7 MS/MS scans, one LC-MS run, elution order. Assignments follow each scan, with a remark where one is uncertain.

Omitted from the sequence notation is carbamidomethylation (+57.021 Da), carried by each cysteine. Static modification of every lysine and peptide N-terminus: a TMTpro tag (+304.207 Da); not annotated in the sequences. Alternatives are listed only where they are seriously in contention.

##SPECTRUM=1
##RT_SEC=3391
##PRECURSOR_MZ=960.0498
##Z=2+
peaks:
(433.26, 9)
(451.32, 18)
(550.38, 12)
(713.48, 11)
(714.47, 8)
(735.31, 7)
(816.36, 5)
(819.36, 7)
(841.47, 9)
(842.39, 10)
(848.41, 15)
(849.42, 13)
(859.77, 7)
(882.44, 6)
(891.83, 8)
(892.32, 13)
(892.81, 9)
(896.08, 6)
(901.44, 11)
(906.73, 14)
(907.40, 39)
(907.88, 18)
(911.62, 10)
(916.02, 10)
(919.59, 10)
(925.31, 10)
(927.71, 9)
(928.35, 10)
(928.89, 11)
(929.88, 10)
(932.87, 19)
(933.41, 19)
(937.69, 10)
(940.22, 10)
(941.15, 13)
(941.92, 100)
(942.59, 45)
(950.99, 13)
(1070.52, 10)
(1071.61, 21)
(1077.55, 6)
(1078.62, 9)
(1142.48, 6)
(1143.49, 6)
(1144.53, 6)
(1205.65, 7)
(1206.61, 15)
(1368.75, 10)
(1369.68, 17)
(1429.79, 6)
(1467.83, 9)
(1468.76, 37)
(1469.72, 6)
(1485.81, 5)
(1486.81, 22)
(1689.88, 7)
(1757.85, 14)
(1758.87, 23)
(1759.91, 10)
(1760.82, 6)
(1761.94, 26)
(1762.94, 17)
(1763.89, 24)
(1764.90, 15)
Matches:
* QGGSTITQQYVK with an M+1 precursor, 98%
Observed mass: 1918.085 Da (M+1 peak)
Residues the ladder does not order: G2-T5, T7-Q8
Matched peaks: {"b1": 433.26, "y1": 451.32, "y2": 550.38, "y3": 713.48, "b5": 735.31, "y4": 841.47, "b6": 848.41, "y6": 1070.52, "b8": 1077.55, "b9": 1205.65, "b10": 1368.75, "b11": 1467.83, "y11-NH3": 1468.76, "y11-NH3 iso1": 1469.72, "y11": 1485.81}

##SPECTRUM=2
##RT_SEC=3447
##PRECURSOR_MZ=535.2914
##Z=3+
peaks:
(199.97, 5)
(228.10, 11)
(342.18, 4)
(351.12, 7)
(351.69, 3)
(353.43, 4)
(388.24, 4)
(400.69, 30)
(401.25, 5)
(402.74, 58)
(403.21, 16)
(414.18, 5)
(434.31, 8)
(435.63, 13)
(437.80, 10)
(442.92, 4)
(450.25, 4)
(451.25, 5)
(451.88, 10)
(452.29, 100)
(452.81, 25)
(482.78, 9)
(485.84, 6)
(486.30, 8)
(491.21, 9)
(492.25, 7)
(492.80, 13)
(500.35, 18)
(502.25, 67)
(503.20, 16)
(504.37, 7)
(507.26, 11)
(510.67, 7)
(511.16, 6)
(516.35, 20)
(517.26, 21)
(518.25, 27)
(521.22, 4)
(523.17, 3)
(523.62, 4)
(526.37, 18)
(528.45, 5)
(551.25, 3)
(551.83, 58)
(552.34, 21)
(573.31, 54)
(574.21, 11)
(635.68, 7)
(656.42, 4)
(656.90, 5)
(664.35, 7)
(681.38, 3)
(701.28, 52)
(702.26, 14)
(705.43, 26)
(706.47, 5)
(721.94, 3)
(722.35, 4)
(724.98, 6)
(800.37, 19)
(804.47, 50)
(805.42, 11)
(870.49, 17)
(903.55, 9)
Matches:
* TGELVVQAPDDR, 55%
* TADLVVQAPDDR, 35%
Observed mass: 1602.852 Da
Matched peaks for the first candidate: {"y6++": 351.12, "y7++": 400.69, "b5++": 402.74, "y8++": 450.25, "b6++": 452.29, "y4": 502.25, "y4 iso1": 503.20, "y9++ or b7-H2O++": 507.26, "b7++": 516.35, "b8++": 551.83, "y5": 573.31, "y5 iso1": 574.21, "y6": 701.28, "y6 iso1": 702.26, "b4": 705.43, "y7": 800.37, "b5": 804.47, "b5 iso1": 805.42, "b6": 903.55}

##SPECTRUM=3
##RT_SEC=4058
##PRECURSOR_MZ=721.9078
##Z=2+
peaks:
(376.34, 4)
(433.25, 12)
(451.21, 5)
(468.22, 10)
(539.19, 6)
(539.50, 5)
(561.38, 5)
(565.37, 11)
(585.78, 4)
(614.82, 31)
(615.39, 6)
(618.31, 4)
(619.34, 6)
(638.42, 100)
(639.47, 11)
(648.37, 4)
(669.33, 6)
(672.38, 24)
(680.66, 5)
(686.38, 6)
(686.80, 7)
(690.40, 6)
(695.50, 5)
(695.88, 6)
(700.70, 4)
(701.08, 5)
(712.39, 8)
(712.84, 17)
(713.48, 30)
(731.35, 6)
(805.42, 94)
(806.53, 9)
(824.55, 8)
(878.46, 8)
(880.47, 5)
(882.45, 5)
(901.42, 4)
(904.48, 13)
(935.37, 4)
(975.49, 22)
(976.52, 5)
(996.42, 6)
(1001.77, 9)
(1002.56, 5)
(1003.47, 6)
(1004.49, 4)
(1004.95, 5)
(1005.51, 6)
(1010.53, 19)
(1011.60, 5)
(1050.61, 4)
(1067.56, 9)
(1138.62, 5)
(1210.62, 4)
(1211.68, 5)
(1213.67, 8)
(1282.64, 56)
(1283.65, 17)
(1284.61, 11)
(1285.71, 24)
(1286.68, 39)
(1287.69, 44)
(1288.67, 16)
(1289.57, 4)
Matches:
* QWADVAPRPV, 99%
Observed mass: 1441.801 Da
Residues the ladder does not order: P7-R8, P9-V10
Matched peaks: {"b1": 433.25, "y4-NH3": 451.21, "y4": 468.22, "b8++": 614.82, "b2": 619.34, "y6": 638.42, "y6 iso1": 639.47, "b3-H2O": 672.38, "b3": 690.40, "precursor-H2O++": 712.84, "b4": 805.42, "b4 iso1": 806.53, "y8": 824.55, "b5": 904.48, "b6": 975.49, "b6 iso1": 976.52, "y9": 1010.53, "y9 iso1": 1011.60, "b8-H2O": 1210.62, "b8-NH3": 1211.68}

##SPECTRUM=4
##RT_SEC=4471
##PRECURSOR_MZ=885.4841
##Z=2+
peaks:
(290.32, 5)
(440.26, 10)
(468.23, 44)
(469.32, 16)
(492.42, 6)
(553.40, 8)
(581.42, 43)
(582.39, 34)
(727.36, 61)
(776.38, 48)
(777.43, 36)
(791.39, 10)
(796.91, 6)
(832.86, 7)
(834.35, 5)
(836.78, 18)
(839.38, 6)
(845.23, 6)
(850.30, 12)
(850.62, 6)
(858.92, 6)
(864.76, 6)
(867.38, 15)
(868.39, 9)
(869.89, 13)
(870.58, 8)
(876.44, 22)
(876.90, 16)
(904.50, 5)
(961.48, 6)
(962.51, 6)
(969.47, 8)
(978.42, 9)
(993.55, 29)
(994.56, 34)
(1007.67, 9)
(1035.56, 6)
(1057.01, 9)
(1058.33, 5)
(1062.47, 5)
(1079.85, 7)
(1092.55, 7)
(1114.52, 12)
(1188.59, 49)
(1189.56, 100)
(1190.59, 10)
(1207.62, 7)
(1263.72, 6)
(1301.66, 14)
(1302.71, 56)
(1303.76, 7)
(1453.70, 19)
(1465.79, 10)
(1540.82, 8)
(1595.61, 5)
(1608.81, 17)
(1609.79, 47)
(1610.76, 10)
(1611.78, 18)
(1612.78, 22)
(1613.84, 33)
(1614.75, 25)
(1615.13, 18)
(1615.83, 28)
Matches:
* YLPISDVNGPAYR with an M+1 precursor, 98%
Observed mass: 1768.954 Da (M+1 peak)
Residues the ladder does not order: P3-I4, S5-D6, N8-G9, P10-R13
Matched peaks: {"a1": 440.26, "b1": 468.23, "b1 iso1": 469.32, "a2": 553.40, "b2": 581.42, "y7": 776.38, "b4": 791.39, "a5": 850.62, "y9-NH3": 961.48, "y9": 978.42, "b6": 993.55, "b7": 1092.55, "y11": 1188.59, "b9": 1263.72, "y12": 1301.66}

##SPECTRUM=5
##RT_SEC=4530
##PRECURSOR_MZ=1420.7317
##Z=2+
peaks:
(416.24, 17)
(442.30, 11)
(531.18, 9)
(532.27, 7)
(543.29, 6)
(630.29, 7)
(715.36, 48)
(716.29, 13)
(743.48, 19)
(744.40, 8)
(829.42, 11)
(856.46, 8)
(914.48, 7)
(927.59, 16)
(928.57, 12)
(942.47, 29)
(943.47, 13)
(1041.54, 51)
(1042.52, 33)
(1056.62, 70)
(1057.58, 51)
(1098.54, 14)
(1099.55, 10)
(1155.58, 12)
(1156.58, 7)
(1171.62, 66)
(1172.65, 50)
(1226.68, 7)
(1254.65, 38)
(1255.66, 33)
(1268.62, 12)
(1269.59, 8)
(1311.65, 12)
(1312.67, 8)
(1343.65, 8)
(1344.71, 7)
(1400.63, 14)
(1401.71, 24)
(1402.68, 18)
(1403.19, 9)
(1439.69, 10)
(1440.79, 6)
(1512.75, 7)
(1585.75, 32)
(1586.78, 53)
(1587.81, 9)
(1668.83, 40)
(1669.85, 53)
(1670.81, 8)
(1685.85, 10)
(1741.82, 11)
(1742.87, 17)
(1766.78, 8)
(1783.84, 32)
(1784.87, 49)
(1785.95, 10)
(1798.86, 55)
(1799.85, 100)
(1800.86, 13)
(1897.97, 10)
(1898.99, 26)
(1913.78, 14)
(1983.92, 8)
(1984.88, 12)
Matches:
* HTGDNLVGGVGQGGDDEAILVDLQR with an M+1 precursor, 95%
Observed mass: 2839.449 Da (M+1 peak)
Residues the ladder does not order: G3-D4, G14-D15, L23-R25
Matched peaks: {"y3": 416.24, "b1": 442.30, "y4": 531.18, "b2": 543.29, "y5": 630.29, "b4": 715.36, "b4 iso1": 716.29, "y6": 743.48, "y6 iso1": 744.40, "b5": 829.42, "y7": 856.46, "a6": 914.48, "y8": 927.59, "b6": 942.47, "b6 iso1": 943.47, "b7": 1041.54, "b7 iso1": 1042.52, "y9": 1056.62, "y9 iso1": 1057.58, "b8": 1098.54, "b8 iso1": 1099.55, "b9": 1155.58, "b9 iso1": 1156.58, "y10": 1171.62, "y10 iso1": 1172.65, "a10": 1226.68, "b10": 1254.65, "b10 iso1": 1255.66, "y11-H2O": 1268.62, "b11": 1311.65, "b11 iso1": 1312.67, "y12": 1343.65, "y12 iso1": 1344.71, "y13": 1400.63, "b12": 1439.69, "b12 iso1": 1440.79, "y15": 1585.75, "b15": 1668.83, "y17": 1741.82, "b16-NH3": 1766.78, "b16": 1783.84, "y18": 1798.86, "y19": 1897.97, "b18": 1983.92}

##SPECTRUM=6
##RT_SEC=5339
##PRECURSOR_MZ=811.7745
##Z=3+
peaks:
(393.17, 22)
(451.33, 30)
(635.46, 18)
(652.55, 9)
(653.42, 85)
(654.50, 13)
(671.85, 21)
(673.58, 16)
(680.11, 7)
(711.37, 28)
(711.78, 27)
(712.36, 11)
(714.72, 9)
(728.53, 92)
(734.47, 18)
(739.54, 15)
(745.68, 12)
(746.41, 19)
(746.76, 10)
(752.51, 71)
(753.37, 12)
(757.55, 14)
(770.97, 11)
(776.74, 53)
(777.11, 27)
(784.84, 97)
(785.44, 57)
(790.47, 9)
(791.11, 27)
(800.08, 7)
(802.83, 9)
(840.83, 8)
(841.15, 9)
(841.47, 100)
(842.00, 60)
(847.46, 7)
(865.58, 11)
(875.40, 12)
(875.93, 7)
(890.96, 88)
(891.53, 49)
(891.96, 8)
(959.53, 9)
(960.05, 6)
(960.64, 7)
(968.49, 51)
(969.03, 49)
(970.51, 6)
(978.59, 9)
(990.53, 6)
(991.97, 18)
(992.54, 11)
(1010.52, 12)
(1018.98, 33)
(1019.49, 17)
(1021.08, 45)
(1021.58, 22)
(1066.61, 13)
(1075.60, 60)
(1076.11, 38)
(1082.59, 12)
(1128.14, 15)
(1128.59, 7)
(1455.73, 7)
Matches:
* M(ox)EASLDDPYILIVN(deam)SK, 98%
Observed mass: 2432.302 Da
Residues the ladder does not order: M1-A3, L5-D7, P8-Y9, N14-S15
Matched peaks: {"y1": 451.33, "y3-H2O": 635.46, "b3": 652.55, "y3": 653.42, "y3 iso1": 654.50, "b9++": 671.85, "a4": 711.37, "b10++": 728.53, "b4": 739.54, "y4": 752.51, "y4 iso1": 753.37, "b11++": 784.84, "b12++": 841.47, "y5-H2O": 847.46, "y5": 865.58, "b13++": 890.96, "y6": 978.59, "b15++ or y15++": 991.97, "b7": 1082.59, "b10": 1455.73}

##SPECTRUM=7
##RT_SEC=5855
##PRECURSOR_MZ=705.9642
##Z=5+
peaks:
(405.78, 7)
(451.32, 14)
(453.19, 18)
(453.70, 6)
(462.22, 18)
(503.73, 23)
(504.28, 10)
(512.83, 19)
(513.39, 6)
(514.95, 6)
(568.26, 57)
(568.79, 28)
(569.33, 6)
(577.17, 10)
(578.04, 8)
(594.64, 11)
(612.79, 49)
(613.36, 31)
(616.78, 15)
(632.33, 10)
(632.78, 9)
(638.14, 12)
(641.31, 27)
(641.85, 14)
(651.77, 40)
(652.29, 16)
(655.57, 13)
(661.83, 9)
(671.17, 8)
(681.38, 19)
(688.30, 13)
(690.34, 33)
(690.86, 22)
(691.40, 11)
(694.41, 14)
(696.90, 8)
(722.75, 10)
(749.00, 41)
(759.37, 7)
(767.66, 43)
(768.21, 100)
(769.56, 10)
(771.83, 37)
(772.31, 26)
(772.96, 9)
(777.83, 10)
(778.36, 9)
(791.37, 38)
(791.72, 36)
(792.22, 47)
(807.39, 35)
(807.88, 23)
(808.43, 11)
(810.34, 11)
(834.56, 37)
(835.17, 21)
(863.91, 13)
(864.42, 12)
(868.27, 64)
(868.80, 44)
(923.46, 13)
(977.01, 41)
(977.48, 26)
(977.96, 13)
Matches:
* AGFETLTEAGYQPEIAYFECLHELK with an M+1 precursor, 99%
Observed mass: 3524.785 Da (M+1 peak)
Residues the ladder does not order: A1-T5, A9-G10, Y11-Q12, P13-I15, A16-Y17, F18-L24
Matched peaks: {"b5++": 405.78, "y1": 451.32, "y13+++": 651.77, "y8++": 690.34, "y15+++": 749.00, "y17+++": 791.72, "y10++": 807.39, "b5": 810.34, "y18+++": 834.56, "y19+++": 868.27, "b6": 923.46, "y13++": 977.01}

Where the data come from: The origin of the sample is Streptomyces formicae. Conditions of this sample: material: whole-cell biomass; medium: SFM agar; time: 5 days growth. The protease here was trypsin. Instrument used: Orbitrap Eclipse. Fragmentation used: CID. The fragment scans are low resolution (about ±0.5 m/z).